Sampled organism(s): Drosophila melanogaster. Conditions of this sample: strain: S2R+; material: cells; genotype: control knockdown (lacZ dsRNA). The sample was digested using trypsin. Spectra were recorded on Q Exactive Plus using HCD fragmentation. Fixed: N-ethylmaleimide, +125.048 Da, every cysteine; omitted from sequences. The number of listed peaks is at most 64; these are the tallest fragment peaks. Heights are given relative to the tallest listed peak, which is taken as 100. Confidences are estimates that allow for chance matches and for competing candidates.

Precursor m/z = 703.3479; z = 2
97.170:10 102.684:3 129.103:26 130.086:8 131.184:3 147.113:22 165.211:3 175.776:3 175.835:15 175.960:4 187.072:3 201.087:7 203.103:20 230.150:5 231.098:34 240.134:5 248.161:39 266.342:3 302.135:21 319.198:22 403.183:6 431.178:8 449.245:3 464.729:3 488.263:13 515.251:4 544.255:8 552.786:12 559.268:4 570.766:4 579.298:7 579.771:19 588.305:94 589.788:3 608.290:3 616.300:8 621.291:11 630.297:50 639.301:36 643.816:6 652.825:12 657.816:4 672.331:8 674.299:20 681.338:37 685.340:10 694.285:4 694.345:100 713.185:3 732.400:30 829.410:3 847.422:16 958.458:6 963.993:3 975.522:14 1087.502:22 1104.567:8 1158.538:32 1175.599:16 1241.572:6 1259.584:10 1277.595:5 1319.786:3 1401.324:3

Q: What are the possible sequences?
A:
1) TEAEKDRQEATK [0.99]

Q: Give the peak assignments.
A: 129.103 [y1-H2O]; 130.086 [y1-NH3]; 147.113 [y1]; 201.087 [int EA]; 203.103 [a2]; 230.150 [y2-H2O]; 231.098 [b2]; 248.161 [y2]; 302.135 [b3]; 319.198 [y3]; 403.183 [a4]; 431.178 [b4]; 488.263 [y8++]; 544.255 [b9++]; 552.786 [y9++]; 559.268 [b5]; 570.766 [b10-H2O++]; 579.298 [y10-H2O++]; 579.771 [b10++]; 588.305 [y10++]; 621.291 [b11-H2O++]; 630.297 [b11++]; 643.816 [y11-H2O++]; 652.825 [y11++]; 674.299 [b6]; 694.345 [prec-H2O++]; 732.400 [y6]; 829.410 [y7-H2O]; 847.422 [y7]; 958.458 [b8]; 975.522 [y8]; 1087.502 [b9]; 1104.567 [y9]; 1158.538 [b10]; 1175.599 [y10]; 1241.572 [b11-H2O]; 1259.584 [b11]

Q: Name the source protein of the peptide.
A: Serrate RNA effector molecule homolog (Ars2, Q9V9K7), residues 408 to 419; number of other genes with the same peptide: 1.

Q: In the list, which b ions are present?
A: b2, b3, b4, b5, b6, b8, b9, b10 and b11.